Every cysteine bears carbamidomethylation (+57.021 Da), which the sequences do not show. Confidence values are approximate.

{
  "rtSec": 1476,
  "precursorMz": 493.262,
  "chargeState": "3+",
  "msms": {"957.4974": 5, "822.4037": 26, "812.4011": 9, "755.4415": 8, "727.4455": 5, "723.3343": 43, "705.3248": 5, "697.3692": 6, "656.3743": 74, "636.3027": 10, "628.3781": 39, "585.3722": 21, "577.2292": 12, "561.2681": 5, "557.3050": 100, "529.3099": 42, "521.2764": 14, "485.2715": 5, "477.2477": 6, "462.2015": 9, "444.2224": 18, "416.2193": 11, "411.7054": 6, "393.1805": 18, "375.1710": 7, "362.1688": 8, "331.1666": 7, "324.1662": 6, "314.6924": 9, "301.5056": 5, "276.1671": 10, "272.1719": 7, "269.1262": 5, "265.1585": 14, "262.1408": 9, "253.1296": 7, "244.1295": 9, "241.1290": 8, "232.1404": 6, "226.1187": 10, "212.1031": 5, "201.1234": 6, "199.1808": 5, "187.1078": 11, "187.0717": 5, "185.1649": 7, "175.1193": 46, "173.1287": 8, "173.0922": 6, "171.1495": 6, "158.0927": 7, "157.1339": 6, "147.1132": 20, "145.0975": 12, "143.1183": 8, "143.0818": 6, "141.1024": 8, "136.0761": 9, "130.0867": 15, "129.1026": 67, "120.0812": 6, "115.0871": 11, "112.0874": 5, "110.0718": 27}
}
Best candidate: TREGLVVSDKMDK 0.99
Mods: none; Molecular formula: C61H108N18O22S; Calculated mass: 1476.7606 Da; Intensity explained: 63%; Bonds covered: 9 of 12; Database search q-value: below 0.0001; Taxon: Streptomyces peucetius; Neutral mass: 1476.764 Da
Fragment assignments:
b5	557.3050
b6	656.3743
y1-H2O	129.1026
y6	723.3343
a5	529.3099
a6	628.3781
y7	822.4037
y1	147.1132
y3	393.1805
b4	444.2224
y1-NH3	130.0867
y4	521.2764
internal VS	187.1078
y5	636.3027
internal SDKM	462.2015
y2	262.1408
y2-H2O	244.1295
b7	755.4415
b2-NH3	241.1290
y6²⁺	362.1688
y3-H2O	375.1710
y7²⁺	411.7054
y6-H2O	705.3248
internal EG	187.0717
a7	727.4455
b9	957.4974
Imm-R-NH3	112.0874

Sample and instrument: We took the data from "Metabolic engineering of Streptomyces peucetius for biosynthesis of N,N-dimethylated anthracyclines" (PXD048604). Organism of origin: Streptomyces peucetius subsp. caesius. Enzymatic digestion was performed using trypsin. Instrument used: Q Exactive HF. Fragmentation used: HCD.